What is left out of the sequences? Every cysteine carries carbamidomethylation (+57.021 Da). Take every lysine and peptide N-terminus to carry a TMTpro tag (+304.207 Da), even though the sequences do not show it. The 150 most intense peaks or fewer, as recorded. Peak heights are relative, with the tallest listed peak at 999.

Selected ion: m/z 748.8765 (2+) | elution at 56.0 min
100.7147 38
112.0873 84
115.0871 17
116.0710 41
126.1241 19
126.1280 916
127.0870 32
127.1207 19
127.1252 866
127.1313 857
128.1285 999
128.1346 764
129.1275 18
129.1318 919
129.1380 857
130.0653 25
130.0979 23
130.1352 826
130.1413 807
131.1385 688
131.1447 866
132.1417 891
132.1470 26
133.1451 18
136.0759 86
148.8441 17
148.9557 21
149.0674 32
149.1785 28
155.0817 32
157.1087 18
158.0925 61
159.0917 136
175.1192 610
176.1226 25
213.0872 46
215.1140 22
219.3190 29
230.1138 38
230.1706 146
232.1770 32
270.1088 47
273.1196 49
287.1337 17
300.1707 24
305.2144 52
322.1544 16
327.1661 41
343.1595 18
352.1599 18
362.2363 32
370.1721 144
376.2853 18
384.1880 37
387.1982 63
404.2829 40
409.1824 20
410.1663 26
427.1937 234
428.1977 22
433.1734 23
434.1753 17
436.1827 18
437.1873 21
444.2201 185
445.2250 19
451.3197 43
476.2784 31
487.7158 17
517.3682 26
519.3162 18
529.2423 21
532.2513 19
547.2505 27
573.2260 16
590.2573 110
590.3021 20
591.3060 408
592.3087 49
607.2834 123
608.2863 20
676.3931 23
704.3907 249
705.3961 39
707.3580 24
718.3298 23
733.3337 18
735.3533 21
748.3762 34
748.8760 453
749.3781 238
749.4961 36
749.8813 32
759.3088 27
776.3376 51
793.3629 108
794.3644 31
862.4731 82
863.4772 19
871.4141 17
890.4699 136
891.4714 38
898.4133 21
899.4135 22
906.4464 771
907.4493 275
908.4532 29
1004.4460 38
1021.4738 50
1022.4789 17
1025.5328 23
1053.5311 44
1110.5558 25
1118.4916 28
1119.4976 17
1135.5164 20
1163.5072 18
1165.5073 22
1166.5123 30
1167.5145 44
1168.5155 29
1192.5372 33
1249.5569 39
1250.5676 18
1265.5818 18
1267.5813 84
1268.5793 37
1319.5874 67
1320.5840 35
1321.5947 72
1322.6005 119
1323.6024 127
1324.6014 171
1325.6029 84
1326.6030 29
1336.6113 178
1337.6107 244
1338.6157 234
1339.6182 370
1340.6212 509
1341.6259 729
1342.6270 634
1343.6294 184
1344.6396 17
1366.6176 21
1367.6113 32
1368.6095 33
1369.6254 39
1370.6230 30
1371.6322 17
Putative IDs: {"GNDLWYGPDR": "secure, 99%"}
Modified residues: only the fixed ones; Elemental formula: C61[13C]7H98N16[15N]2O20; Error: +0.3 ppm; Backbone bonds with an ion: 8 of 9; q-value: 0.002; Protein's organism: Arabidopsis thaliana; Neutral mass: 1495.738 Da; Termini: one end was not made by the enzyme; Order taken from the database: P8-D9
Labelled peaks: 112.09 [imm R-NH3], 126.12 [reporter], 126.13 [reporter], 127.09 [internal GP-CO], 127.12 [reporter], 127.13 [reporter], 127.13 [reporter], 128.13 [reporter], 128.13 [reporter], 129.13 [reporter], 129.13 [reporter], 129.14 [reporter], 130.14 [reporter], 130.14 [reporter], 131.14 [reporter], 131.14 [reporter], 132.14 [reporter], 132.15 [reporter], 133.15 [reporter], 136.08 [imm Y], 155.08 [internal GP], 157.11 [y1-H2O], 158.09 [y1-NH3], 159.09 [imm W], 175.12 [y1], 176.12 [y1 M+1], 213.09 [internal PD], 270.11 [internal GPD], 273.12 [y2-NH3], 300.17 [internal LW], 305.21 [cleaved tag], 343.16 [internal NDL], 362.24 [b1], 370.17 [y3-NH3], 387.20 [y3], 427.19 [y4-NH3], 428.20 [y4-NH3 M+1], 433.17 [internal YGPD], 444.22 [y4], 445.23 [y4 M+1], 476.28 [b2], 529.24 [internal NDLW], 590.26 [y5-NH3], 591.31 [b3], 592.31 [b3 M+1], 607.28 [y5], 608.29 [y5 M+1], 676.39 [a4], 704.39 [b4], 705.40 [b4 M+1], 748.88 [precursor²⁺], 749.38 [precursor²⁺ M+1], 749.88 [precursor²⁺ M+2], 776.34 [y6-NH3], 793.36 [y6], 794.36 [y6 M+1], 862.47 [a5], 863.48 [a5 M+1], 890.47 [b5], 891.47 [b5 M+1], 906.45 [y7], 907.45 [y7 M+1], 908.45 [y7 M+2], 1004.45 [y8-NH3], 1021.47 [y8], 1022.48 [y8 M+1], 1025.53 [a6], 1053.53 [b6], 1110.56 [b7], 1118.49 [y9-NH3], 1119.50 [y9-NH3 M+1], 1135.52 [y9]

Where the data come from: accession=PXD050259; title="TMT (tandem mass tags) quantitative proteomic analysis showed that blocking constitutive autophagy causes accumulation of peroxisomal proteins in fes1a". Source organism: Arabidopsis thaliana. Conditions of this sample: material: seedlings; medium: MS solid medium. Proteins were subjected to digestion with trypsin. These are HCD spectra acquired on Q Exactive HF.